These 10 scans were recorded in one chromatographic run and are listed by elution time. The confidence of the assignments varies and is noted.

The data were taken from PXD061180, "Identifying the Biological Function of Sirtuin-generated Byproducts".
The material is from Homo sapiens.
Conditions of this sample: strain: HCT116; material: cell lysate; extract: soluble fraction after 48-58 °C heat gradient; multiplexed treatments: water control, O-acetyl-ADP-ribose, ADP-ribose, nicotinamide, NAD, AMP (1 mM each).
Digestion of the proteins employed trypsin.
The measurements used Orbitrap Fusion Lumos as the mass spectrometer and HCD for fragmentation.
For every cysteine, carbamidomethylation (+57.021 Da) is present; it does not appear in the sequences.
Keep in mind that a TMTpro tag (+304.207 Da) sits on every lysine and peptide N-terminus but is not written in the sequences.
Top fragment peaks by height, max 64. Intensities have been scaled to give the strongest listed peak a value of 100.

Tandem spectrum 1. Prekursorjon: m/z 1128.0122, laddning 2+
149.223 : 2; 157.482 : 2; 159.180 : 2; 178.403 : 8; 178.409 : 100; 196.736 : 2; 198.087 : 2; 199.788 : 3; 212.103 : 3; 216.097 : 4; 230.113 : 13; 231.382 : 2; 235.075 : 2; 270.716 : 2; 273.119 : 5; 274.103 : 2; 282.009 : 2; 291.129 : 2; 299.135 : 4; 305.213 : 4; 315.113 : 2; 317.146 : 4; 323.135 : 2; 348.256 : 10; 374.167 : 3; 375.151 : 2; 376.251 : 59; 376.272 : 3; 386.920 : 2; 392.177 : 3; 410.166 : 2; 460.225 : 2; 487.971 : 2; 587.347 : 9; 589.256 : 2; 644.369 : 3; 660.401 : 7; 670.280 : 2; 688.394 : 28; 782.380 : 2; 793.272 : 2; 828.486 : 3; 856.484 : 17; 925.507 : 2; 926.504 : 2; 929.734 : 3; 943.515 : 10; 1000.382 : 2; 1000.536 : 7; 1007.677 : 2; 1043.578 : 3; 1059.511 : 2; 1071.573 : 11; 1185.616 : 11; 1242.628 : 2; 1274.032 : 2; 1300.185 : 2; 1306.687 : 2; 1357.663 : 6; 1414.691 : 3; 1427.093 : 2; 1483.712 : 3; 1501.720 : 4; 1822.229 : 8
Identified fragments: 291.129 y3, 392.177 y4, 376.251 b1, 587.347 b3, 688.394 b4, 856.484 b6, 943.515 b7, 1000.536 b8, 1071.573 b9, 1185.616 b10, 1242.628 b11, 1357.663 b12, 1414.691 b13, 1501.720 b14, 273.119 y3-H2O, 274.103 y3-NH3, 374.167 y4-H2O, 375.151 y4-NH3, 589.256 y6-H2O, 925.507 b7-H2O, 1483.712 b14-H2O, 348.256 a1, 660.401 a4, 828.486 a6, 1043.578 a9, 198.087 internal-NT-H2O, 212.103 internal-PN, 216.097 internal-NT, 230.113 internal-QT, 235.075 internal-SM[+15.9949], 299.135 internal-SQT-H2O, 317.146 internal-SQT, 305.213 cleaved tag, 926.504 b7-H2O 13C
Possible identities: {"APNTPASGANGDGSM[+15.9949]SQTQSG": "99%"}
Elemental formula: C82[13C]7H144N26[15N]2O38S

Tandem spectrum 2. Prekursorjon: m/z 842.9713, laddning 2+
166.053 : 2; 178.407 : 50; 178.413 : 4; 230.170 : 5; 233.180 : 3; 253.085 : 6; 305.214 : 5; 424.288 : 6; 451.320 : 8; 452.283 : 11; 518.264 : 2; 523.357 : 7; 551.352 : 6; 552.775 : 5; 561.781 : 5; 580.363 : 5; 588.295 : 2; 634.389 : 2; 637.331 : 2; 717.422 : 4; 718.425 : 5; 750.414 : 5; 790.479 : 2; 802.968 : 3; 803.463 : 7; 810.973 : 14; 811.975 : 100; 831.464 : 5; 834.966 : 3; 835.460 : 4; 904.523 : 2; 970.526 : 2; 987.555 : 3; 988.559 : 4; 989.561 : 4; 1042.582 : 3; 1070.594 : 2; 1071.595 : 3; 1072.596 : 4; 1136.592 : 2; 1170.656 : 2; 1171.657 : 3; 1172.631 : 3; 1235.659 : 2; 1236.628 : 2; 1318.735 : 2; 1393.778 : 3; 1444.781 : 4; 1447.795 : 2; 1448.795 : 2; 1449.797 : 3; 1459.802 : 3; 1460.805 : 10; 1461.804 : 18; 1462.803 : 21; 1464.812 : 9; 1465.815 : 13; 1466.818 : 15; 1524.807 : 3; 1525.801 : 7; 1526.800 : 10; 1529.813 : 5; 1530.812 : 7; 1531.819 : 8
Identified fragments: 451.320 y1, 580.363 y2, 717.422 y3, 831.464 y4, 987.555 y6, 452.283 b1, 551.352 b2, 970.526 y6-NH3, 1070.594 y7-CH4SO, 634.389 b3-CH4SO, 790.479 b5-CH4SO, 904.523 b6-CH4SO, 424.288 a1, 523.357 a2, 810.973 p-CH4SO++, 305.214 cleaved tag, 988.559 y6 13C, 989.561 y6 13C2
Possible identities: {"FVM[+15.9949]GVNHEK": "90%"}
Elemental formula: C63[13C]14H123N15[15N]4O20S

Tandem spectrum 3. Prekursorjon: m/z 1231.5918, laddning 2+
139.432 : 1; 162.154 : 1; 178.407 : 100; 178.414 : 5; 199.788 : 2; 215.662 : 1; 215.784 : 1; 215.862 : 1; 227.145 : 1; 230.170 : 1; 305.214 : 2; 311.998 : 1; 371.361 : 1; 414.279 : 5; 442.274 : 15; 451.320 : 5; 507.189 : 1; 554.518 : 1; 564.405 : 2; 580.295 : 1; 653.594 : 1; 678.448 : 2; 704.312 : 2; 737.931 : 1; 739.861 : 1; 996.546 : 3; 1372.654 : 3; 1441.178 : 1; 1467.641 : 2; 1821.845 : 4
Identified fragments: 451.320 y1, 564.405 y2, 678.448 y3, 996.546 y6, 1372.654 y9, 442.274 b1, 414.279 a1, 305.214 cleaved tag
Possible identities: {"HPECYVCTDCGTNLK": "90%"}
Elemental formula: C91[13C]14H166N24[15N]4O33S3

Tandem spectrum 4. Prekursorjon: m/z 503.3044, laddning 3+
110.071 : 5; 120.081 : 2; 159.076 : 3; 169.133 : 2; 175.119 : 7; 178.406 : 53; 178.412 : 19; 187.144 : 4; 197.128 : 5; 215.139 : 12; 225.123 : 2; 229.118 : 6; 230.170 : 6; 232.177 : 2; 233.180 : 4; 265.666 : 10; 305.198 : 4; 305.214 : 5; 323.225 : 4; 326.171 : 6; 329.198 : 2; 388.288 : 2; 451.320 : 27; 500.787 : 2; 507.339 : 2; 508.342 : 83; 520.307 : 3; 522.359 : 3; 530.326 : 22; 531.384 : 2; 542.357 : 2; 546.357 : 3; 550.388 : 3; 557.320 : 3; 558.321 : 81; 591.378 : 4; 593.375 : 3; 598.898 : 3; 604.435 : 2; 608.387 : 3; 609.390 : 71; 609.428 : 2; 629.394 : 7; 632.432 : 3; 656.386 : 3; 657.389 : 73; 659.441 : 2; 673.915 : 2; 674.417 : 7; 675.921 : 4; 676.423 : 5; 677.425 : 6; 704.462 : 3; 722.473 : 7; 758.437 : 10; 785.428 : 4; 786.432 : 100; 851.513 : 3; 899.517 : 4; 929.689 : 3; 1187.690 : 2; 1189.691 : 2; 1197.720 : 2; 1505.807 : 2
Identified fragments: 451.320 y1, 508.342 y2, 609.390 y3, 305.198 y3++, 722.473 y4, 851.513 y5, 558.321 b3, 657.389 b4, 786.432 b5, 899.517 b6, 591.378 y3-H2O, 704.462 y4-H2O, 530.326 a3, 629.394 a4, 758.437 a5, 159.076 internal-TG, 187.144 internal-IT-CO, 197.128 internal-IT-H2O, 215.139 internal-IT, 229.118 internal-VE, 305.214 cleaved tag
Possible identities: {"D[-18.0106]GVVEITGK": "85%"}
Elemental formula: C55[13C]14H116N12[15N]4O20

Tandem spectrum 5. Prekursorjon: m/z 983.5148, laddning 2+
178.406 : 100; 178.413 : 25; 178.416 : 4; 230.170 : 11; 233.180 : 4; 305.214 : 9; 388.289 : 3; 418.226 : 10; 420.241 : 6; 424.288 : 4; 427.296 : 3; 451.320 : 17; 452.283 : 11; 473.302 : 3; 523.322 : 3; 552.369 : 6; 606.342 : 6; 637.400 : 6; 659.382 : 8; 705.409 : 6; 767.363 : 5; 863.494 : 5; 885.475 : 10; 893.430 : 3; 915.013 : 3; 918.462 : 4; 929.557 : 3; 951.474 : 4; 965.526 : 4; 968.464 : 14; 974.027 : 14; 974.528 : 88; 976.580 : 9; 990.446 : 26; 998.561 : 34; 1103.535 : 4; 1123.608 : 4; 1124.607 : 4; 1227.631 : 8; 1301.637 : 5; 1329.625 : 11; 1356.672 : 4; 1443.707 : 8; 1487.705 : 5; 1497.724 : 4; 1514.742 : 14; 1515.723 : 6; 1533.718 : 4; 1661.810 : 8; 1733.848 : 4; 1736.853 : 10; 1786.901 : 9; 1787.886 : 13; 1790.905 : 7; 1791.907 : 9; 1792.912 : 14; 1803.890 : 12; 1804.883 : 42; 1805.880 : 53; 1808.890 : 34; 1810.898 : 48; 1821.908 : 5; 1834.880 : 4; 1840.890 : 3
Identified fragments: 451.320 y1, 637.400 y2, 885.475 y4, 998.561 y5, 1227.631 y7, 1356.672 y8, 1443.707 y9, 1514.742 y10, 452.283 b1, 523.322 b2, 968.464 b6, 1329.625 b9, 424.288 a1, 1301.637 a9, 305.214 cleaved tag
Possible identities: {"FASENDLPEWK and a sodium ion in place of a proton (+21.982 Da), position not fixed by the fragments": "90%"}

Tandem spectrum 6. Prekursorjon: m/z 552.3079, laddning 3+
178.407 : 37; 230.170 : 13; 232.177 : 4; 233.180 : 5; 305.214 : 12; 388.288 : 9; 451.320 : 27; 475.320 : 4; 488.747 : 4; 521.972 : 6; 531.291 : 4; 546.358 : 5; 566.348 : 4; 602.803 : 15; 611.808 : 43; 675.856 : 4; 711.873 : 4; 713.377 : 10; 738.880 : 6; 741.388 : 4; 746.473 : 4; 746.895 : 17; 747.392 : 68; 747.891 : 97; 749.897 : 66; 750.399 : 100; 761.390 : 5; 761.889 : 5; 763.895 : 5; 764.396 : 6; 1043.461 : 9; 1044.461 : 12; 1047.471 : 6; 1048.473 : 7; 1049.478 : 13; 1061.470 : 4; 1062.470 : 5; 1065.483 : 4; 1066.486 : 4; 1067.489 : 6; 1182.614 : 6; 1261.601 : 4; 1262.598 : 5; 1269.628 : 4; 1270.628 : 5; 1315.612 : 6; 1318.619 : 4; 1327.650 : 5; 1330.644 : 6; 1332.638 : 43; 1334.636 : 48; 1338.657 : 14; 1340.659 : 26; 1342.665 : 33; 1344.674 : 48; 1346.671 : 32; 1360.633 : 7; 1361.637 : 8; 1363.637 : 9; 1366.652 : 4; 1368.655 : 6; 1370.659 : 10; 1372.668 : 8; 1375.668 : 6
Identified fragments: nothing assigned
Possible identities: no peptide assigned

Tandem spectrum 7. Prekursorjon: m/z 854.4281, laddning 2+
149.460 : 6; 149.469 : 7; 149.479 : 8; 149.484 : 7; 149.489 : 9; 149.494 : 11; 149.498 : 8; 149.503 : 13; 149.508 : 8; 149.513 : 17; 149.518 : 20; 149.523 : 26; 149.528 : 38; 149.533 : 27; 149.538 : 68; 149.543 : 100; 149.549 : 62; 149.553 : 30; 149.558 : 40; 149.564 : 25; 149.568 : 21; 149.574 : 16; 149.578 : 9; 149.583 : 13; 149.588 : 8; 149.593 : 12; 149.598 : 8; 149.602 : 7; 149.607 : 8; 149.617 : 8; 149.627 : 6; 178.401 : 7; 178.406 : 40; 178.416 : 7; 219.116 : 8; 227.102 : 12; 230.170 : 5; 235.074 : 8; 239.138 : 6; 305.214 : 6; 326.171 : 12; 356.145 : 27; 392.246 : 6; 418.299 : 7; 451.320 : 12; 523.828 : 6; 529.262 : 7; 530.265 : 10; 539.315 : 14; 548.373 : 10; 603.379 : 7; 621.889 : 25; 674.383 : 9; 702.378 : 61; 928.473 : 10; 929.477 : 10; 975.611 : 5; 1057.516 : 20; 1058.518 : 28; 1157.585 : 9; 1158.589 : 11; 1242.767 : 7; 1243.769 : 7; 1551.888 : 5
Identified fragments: 392.246 b1, 539.315 b2, 702.378 b3, 928.473 b5, 1057.516 b6, 674.383 a3, 305.214 cleaved tag, 929.477 b5 13C
Possible identities: {"SFYPEEVSSM[+15.9949]VL": "60%"}

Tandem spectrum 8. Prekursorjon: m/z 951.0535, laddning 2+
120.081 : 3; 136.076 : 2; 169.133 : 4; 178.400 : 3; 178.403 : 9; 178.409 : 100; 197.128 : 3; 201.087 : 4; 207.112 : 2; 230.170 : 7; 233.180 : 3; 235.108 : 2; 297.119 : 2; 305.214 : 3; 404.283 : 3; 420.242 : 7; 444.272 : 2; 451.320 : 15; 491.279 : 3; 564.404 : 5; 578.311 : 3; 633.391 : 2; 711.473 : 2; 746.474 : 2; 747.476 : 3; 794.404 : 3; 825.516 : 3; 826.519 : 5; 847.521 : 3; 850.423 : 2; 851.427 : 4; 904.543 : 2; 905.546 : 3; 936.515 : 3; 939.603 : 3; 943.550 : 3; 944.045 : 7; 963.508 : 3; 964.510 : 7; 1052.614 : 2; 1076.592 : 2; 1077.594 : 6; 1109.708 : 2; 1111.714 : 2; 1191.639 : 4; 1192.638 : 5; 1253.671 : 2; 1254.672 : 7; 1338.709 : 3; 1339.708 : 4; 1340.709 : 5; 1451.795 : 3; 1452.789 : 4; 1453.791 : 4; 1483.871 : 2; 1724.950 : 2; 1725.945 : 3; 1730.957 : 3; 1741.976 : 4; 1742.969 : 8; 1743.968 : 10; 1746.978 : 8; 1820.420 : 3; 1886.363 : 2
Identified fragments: 451.320 y1, 564.404 y2, 711.473 y3, 825.516 y4, 420.242 b1, 491.279 b2, 578.311 b3, 850.423 b6, 963.508 b7, 1076.592 b8, 120.081 F immonium, 305.214 cleaved tag
Possible identities: {"DASTNGLINFIK": "90%"}
Elemental formula: C73[13C]14H143N17[15N]4O25

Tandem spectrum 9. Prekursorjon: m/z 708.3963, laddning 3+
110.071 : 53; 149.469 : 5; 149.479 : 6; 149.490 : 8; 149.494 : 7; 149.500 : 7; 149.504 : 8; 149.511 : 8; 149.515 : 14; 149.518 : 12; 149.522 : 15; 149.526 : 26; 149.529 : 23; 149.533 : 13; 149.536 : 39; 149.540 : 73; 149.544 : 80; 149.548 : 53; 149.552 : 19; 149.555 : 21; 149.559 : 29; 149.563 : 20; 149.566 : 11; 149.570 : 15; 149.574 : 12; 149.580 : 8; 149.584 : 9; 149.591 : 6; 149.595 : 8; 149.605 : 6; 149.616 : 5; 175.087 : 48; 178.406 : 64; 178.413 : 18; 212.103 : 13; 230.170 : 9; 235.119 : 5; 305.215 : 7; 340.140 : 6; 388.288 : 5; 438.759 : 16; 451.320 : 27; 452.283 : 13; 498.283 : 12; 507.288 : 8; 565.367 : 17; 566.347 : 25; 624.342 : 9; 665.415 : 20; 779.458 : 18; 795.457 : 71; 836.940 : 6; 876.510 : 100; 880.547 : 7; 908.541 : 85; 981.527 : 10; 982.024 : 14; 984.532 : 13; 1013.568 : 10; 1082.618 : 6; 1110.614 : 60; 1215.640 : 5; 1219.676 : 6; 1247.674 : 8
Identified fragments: 451.320 y1, 566.347 y2, 665.415 y3, 779.458 y4, 876.510 y5, 438.759 y5++, 1013.568 y6, 507.288 y6++, 1215.640 y7, 452.283 b1, 565.367 b2, 795.457 b4, 908.541 b5, 1110.614 b6, 1247.674 b7, 624.342 b7++, 836.940 b11++, 498.283 y6-H2O++, 880.547 a5, 1082.618 a6, 1219.676 a7, 212.103 internal-PN, 235.119 internal-HP, 340.140 internal-W[+15.9949]H, 110.071 H immonium, 305.215 cleaved tag
Possible identities: {"FITEIW[+15.9949]HPNVDK": "90%"}
Elemental formula: C87[13C]14H153N19[15N]4O26

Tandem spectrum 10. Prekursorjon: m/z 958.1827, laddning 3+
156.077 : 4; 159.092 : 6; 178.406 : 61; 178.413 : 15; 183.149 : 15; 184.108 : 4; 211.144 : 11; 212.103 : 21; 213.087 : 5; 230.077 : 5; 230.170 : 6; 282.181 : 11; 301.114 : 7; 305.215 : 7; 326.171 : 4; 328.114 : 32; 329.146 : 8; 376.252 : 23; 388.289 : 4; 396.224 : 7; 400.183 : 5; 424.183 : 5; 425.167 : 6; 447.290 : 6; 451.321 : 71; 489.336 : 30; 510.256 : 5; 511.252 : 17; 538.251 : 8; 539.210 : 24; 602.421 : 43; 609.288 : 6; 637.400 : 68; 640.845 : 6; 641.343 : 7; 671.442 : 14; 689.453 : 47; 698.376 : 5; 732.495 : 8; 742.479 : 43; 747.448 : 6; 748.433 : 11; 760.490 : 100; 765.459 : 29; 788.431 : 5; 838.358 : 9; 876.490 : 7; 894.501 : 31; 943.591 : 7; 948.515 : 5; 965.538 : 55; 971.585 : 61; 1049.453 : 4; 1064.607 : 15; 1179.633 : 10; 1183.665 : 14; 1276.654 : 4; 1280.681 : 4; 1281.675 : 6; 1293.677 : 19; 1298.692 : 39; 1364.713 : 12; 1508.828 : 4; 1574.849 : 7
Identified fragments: 451.321 y1, 637.400 y2, 765.459 y3, 894.501 y4, 965.538 y5, 1064.607 y6, 1179.633 y7, 1293.677 y8, 1364.713 y9, 1574.849 y11, 376.252 b1, 489.336 b2, 602.421 b3, 689.453 b4, 760.490 b5, 971.585 b7, 1183.665 b9, 1298.692 b10, 1508.828 b12, 747.448 y3-H2O, 748.433 y3-NH3, 876.490 y4-H2O, 948.515 y5-NH3, 1276.654 y8-NH3, 671.442 b4-H2O, 742.479 b5-H2O, 1280.681 b10-H2O, 1281.675 b10-NH3, 732.495 a5, 943.591 a7, 183.149 internal-PL-CO, 184.108 internal-PN-CO, 211.144 internal-PL, 212.103 internal-PN, 213.087 internal-PD, 230.077 internal-ND, 282.181 internal-PLA, 301.114 internal-AND, 326.171 internal-DPL, 328.114 internal-PDD, 329.146 internal-NDV, 396.224 internal-PLAN, 400.183 internal-ANDV, 424.183 internal-PNPD, 425.167 internal-PDDP, 511.252 internal-PLAND, 538.251 internal-PDDPL, 539.210 internal-PNPDD, 609.288 internal-PDDPLA, 159.092 W immonium, 305.215 cleaved tag
Possible identities: {"ALLSAPNPDDPLANDVAEQWK": "99%"}
Elemental formula: C116[13C]14H204N28[15N]4O40